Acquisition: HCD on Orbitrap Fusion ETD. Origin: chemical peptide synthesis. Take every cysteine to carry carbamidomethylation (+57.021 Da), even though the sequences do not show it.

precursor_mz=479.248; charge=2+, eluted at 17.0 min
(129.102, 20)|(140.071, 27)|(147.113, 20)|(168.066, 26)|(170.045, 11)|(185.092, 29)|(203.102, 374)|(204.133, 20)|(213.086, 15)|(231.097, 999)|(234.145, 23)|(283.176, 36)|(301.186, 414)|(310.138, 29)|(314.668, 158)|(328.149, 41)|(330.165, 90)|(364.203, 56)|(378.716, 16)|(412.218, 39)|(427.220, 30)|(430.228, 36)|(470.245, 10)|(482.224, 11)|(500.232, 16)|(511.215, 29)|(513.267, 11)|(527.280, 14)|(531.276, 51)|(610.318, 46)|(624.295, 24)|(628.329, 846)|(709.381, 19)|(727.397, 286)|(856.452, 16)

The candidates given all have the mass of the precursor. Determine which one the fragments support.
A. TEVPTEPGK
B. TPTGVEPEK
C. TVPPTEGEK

A fits best. Matched b and y ions stand at 12 for A, 2 for B and 2 for C.

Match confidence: very strong, 99%
Peak annotations: y1-H2O (129.102) | y1 (147.113) | a2 (203.102) | y2 (204.133) | b2-H2O (213.086) | b2 (231.097) | y3-H2O (283.176) | y3 (301.186) | internal PTE-H2O (310.138) | y6^2 (314.668) | internal PTE (328.149) | b3 (330.165) | y7^2 (364.203) | y4-H2O (412.218) | b4 (427.220) | y4 (430.228) | precursor-H2O^2 (470.245) | internal PTEPG (482.224) | y5-H2O (513.267) | y5 (531.276) | y6-H2O (610.318) | y6 (628.329) | y7-H2O (709.381) | y7 (727.397)